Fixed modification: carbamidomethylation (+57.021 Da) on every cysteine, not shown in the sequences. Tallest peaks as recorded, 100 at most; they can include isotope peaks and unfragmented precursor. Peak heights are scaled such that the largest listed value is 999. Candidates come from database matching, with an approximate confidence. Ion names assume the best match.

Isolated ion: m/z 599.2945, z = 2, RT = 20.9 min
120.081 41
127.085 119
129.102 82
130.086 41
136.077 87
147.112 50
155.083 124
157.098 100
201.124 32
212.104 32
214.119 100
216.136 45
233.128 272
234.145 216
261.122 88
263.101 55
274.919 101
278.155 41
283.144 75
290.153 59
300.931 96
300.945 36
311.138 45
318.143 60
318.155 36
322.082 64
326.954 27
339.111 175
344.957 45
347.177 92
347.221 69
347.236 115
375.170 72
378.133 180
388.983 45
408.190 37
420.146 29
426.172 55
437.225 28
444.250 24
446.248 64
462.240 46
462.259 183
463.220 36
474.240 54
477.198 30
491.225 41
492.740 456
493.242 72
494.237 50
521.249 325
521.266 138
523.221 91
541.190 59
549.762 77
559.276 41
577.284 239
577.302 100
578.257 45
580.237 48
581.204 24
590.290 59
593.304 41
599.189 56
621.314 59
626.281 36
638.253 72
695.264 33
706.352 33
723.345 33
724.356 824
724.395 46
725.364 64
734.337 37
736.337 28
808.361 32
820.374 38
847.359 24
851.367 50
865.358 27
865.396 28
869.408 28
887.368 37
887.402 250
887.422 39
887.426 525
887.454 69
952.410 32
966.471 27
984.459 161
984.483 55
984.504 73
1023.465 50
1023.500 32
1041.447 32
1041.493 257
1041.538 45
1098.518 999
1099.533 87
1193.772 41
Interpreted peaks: 147.112: y1 | 234.145: y2 | 347.236: y3 | 462.259: y4 | 577.284: y5 | 724.356: y6 | 887.422: y7 | 984.459: y8 | 492.740: y8++ | 1041.493: y9 | 521.249: y9++ | 1098.518: y10 | 549.762: y10++ | 157.098: b2 | 214.119: b3 | 474.240: b5 | 621.314: b6 | 736.337: b7 | 851.367: b8 | 130.086: y1-NH3 | 216.136: y2-H2O | 444.250: y4-H2O | 559.276: y5-H2O | 706.352: y6-H2O | 869.408: y7-H2O | 966.471: y8-H2O | 1023.500: y9-H2O | 129.102: a2 | 590.290: p-H2O++ | 155.083: internal GP | 201.124: internal LS | 212.104: internal GGP | 375.170: internal GGPY | 378.133: internal FDD | 523.221: internal PYFD | 638.253: internal PYFDD | 120.081: immonium F | 136.077: immonium Y | 493.242: y8++ M+1 | 725.364: y6 M+1
Possible sequences:
- VGGPYFDDLSK	99%
Mass error: +2.6 ppm
Bond coverage: 10 of 10
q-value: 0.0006
Order not fixed by the main ion series: none

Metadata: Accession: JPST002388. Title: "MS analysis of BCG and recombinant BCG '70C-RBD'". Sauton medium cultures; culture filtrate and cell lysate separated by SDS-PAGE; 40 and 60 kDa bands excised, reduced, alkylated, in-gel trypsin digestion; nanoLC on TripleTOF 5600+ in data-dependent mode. Sample details: organism: Mycobacterium bovis BCG; medium: Sauton medium; extract: SDS-PAGE gel band, in-gel trypsin digest. The proteins underwent trypsin digestion. Note that the instrument was TripleTOF 5600.